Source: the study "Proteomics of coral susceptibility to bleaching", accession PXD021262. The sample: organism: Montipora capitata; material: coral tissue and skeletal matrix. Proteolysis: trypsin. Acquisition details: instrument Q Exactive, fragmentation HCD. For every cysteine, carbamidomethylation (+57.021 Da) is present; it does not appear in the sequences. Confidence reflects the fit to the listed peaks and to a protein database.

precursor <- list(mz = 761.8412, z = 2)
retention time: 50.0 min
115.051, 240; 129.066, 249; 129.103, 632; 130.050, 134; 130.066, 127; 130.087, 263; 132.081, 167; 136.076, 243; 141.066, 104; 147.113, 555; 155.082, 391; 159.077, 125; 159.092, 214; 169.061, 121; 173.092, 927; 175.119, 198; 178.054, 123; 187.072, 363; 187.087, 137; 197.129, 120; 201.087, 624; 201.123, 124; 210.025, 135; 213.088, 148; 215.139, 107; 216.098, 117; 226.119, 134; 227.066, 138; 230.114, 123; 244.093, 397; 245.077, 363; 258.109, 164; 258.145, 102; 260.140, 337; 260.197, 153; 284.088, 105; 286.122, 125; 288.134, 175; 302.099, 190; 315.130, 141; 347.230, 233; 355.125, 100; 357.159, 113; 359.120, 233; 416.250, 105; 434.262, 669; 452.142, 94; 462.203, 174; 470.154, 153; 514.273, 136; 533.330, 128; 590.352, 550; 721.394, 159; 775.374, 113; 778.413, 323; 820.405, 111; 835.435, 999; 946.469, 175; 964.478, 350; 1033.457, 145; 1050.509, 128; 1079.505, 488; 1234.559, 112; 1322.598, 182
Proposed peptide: AEGGEDEGGMGVSSIK 99%
Modifications: none
Calculated mass: 1521.6617 Da
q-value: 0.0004
Order taken from the database: A1-E2
Peak annotations: 835.435 y9 | 173.092 a2 | 434.262 y4 | 129.103 y1-H2O | 201.087 b2 | 147.113 y1 | 590.352 y6 | 1079.505 y11 | 244.093 internal EGG | 187.072 internal EG | 245.077 internal ED | 964.478 y10 | 778.413 y8 | 130.087 y1-NH3 | 115.051 internal GG | 347.230 y3 | 359.120 internal GGED | 302.099 internal GED | 1322.598 y14 | 946.469 y10-H2O | 258.109 b3 | 721.394 y7 | 260.197 y2 | 315.130 b4 | 227.066 internal ED-H2O | 533.330 y5 | 159.077 internal EG-CO | 201.123 internal SI | 230.114 a3 | 169.061 internal EG-H2O | 416.250 y4-H2O | 284.088 internal GED-H2O